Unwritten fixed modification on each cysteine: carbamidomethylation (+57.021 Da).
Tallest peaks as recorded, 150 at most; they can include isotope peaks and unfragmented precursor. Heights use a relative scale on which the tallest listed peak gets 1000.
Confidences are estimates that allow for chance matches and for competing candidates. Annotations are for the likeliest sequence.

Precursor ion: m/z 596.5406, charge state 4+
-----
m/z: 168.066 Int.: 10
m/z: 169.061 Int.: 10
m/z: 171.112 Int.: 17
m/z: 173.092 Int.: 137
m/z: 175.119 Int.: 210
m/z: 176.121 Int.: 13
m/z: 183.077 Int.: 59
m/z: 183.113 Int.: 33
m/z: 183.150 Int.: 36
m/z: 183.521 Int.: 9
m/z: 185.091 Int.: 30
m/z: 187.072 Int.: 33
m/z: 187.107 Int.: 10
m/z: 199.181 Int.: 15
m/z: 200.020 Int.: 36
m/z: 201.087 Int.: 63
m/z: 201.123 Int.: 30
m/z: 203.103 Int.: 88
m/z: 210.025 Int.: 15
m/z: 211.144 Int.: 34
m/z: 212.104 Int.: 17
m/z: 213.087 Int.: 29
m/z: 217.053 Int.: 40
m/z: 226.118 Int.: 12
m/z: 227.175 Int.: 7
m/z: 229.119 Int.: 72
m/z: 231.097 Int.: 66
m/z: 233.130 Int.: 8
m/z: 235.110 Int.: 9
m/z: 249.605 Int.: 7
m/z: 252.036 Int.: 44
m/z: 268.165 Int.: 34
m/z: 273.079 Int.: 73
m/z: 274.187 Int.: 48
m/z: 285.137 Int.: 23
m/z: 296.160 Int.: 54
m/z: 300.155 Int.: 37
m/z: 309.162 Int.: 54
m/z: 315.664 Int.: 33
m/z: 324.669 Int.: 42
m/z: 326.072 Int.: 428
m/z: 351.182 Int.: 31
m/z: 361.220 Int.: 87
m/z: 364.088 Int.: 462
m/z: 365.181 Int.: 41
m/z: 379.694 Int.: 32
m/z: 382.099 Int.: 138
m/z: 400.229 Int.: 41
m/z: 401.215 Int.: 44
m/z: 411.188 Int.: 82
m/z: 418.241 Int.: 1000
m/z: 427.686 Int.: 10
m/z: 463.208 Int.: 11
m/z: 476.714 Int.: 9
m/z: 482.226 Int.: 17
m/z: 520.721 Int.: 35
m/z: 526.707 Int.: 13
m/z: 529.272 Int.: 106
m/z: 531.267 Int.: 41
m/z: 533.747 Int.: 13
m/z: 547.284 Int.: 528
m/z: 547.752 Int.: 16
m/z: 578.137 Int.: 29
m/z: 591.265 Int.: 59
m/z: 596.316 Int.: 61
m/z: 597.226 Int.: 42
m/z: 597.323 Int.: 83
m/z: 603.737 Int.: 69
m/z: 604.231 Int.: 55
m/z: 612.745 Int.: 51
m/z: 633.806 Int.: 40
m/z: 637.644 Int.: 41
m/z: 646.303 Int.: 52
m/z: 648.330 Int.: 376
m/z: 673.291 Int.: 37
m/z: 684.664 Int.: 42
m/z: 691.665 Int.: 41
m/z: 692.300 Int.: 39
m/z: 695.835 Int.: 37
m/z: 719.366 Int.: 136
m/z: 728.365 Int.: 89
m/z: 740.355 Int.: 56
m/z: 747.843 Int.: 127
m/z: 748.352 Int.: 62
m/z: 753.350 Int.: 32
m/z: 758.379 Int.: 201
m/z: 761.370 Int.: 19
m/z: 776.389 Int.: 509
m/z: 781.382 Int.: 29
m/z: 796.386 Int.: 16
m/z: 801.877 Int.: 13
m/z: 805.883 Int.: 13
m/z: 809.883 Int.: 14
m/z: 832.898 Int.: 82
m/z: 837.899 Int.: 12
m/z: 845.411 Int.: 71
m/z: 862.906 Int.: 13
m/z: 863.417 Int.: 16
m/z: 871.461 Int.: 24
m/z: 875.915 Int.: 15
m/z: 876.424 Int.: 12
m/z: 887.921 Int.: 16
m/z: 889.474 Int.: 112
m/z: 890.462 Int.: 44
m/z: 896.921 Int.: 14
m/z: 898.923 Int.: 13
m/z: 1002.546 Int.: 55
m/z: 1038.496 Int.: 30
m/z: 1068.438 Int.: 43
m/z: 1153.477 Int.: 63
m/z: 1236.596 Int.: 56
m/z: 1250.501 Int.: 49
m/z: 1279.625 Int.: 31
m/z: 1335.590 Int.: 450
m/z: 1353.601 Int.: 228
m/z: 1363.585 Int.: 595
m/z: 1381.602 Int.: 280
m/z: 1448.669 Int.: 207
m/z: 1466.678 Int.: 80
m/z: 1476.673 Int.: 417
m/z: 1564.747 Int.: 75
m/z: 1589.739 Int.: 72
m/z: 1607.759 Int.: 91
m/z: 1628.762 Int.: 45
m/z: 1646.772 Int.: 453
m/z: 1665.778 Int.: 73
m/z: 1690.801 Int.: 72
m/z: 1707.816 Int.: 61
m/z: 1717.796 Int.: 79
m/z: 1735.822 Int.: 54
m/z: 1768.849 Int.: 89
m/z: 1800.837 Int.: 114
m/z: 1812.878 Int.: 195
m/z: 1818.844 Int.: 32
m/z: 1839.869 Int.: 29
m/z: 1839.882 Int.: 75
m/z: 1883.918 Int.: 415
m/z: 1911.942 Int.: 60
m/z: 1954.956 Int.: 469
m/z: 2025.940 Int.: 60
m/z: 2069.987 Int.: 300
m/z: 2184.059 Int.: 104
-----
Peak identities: 171.11 (internal-LG) | 173.09 (a2) | 175.12 (y1) | 176.12 (y1 iso1) | 183.08 (b2-18) | 183.15 (internal-PI-28) | 187.07 (internal-DA) | 187.11 (internal-SV) | 199.18 (internal-II-28) | 201.09 (b2) | 201.12 (internal-LD-28) | 203.10 (internal-TE-28) | 211.14 (internal-PI) | 213.09 (internal-TE-18) | 227.18 (internal-II) | 229.12 (internal-LD) | 231.10 (internal-TE) | 274.19 (y2) | 296.16 (b3-18) | 300.16 (internal-ALD) | 315.66 (y6-18^2+) | 324.67 (y6^2+) | 351.18 (y7-18^2+) | 361.22 (y3) | 379.69 (y8-18^2+) | 400.23 (y4-18) | 401.22 (y4-17) | 411.19 (b4-18) | 418.24 (y4) | 482.23 (b5-18) | 529.27 (y5-18) | 547.28 (y5) | 648.33 (y6) | 719.37 (y7) | 758.38 (y8-18) | 776.39 (y8) | 796.39 (y15-17^2+) | 871.46 (y9-18) | 889.47 (y9) | 1250.50 (b12-18) | 1353.60 (a13) | 1363.59 (b13-18) | 1381.60 (b13) | 1476.67 (b14-18) | 1589.74 (b15-18) | 1607.76 (b15) | 1646.77 (b16-18) | 1707.82 (a17) | 1717.80 (b17-18) | 1735.82 (b17) | 1812.88 (y17) | 1818.84 (b18-18) | 1883.92 (y18) | 1954.96 (y19) | 2069.99 (y20)
Possible peptides:
#1 EALDAAGFEQTPIILGATEGSVR and a calcium ion in place of two protons (+37.947 Da), position not fixed by the fragments (high, 90%)
Taxon: Verticillium dahliae
Observed mass: 2382.133 Da

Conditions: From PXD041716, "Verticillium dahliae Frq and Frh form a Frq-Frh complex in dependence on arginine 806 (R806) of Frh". Source organism: Verticillium dahliae JR2. Protein digestion was performed with trypsin. MS used: Q Exactive HF. The software merged each recognised isotope cluster into one peak at charge 1.